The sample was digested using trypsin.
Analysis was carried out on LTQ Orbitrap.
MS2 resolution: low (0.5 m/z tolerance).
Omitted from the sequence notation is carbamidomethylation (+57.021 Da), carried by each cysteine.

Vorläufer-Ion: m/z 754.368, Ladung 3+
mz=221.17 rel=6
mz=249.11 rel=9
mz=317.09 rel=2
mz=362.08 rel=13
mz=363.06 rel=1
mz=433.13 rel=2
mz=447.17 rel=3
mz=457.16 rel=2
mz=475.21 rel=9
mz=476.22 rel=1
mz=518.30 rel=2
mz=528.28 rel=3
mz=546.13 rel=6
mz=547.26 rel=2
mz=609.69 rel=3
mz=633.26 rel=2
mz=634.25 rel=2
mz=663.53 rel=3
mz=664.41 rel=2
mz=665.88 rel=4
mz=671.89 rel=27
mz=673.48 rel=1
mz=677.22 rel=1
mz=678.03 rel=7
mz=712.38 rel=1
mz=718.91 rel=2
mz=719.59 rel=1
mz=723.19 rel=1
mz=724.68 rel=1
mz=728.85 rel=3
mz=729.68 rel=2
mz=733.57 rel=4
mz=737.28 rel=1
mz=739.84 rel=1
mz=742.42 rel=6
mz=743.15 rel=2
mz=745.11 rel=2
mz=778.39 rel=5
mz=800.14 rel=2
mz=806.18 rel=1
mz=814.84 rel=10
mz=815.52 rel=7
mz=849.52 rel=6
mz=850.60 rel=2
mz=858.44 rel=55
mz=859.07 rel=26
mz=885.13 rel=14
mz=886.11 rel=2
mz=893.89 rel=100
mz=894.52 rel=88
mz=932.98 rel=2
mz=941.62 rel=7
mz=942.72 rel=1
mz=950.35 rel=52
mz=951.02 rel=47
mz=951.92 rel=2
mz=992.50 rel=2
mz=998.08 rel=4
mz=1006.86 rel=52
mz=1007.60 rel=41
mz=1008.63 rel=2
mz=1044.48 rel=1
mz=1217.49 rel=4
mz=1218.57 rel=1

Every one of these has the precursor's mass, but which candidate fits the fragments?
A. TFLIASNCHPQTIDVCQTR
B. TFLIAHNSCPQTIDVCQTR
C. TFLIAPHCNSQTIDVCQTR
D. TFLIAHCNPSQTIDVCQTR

A - TFLIASNCHPQTIDVCQTR. Match counts for b and y ions: 20 for A, 17 for B, 15 for C and 15 for D.

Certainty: near certain, 99%
Ion assignments: y6+ 778.39; y10+ 1217.49; y11++ 678.03; y13++ 814.84; y14++ 858.44; y15++ 893.89; y16++ 950.35; y17++ 1006.86; y17+++ 671.89; b2+ 249.11; b3+ 362.08; b4+ 475.21; b13++ 742.42; y17-H2O++ 998.08; b5-H2O+ 528.28; a2+ 221.17; y15-H2O++ or y15-NH3++ 885.13; b3+ 13C 363.06; b4+ 13C 476.22; y10+ 13C 1218.57